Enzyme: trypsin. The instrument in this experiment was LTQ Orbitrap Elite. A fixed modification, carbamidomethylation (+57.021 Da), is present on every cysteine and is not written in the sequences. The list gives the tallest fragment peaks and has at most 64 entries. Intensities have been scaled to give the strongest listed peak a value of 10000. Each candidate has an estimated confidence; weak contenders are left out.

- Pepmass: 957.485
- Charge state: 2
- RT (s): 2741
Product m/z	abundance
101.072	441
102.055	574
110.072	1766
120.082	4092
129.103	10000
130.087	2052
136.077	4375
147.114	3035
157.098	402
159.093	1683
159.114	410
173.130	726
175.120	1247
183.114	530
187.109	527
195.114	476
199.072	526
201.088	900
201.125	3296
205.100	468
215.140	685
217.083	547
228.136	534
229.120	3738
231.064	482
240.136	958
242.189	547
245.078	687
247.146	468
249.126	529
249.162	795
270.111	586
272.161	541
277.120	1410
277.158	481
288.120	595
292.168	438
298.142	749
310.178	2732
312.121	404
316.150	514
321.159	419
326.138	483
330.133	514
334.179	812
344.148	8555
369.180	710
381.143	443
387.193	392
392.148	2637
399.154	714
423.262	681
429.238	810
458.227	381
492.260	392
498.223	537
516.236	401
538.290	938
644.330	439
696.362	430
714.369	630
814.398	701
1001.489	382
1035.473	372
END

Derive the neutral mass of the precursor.
Mass (neutral) 1912.955 Da, computed as (m/z − 1.00728) × 2.

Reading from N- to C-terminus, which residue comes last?
K, lysine.

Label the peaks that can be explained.
147.114 = y1 +K | 310.178 = y2 +Y | 423.262 = y3 +L | 538.290 = y4 +D | 814.398 = y6 +FE | 229.120 = b2 +LD | 344.148 = b3 +D | 714.369 = b6 +IKE | 1001.489 = b9 +AES | 129.103 = y1-H2O | 130.087 = y1-NH3 | 292.168 = y2-H2O | 326.138 = b3-H2O | 696.362 = b6-H2O | 201.125 = a2 | 316.150 = a3 | 159.114 = SV-CO internal | 187.109 = SV internal | 199.072 = ES-H2O internal | 201.088 = EA internal | 217.083 = ES internal | 231.064 = DD internal | 242.189 = IK internal | 245.078 = ED internal | 247.146 = VF internal | 249.126 = FE-CO internal | 249.162 = LY-CO internal | 270.111 = AES-H2O internal | 277.120 = FE internal | 277.158 = LY internal | 288.120 = AES internal | 312.121 = EAE-H2O internal | 330.133 = EAE internal | 334.179 = SVF internal | 387.193 = AESV internal | 392.148 = FED internal | 458.227 = KEAE internal | 102.055 = immonium E | 120.082 = immonium F | 136.077 = immonium Y

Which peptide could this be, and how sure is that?
LDDIKEAESVFEDLYK, very strong

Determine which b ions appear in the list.
b2, b3, b6 and b9.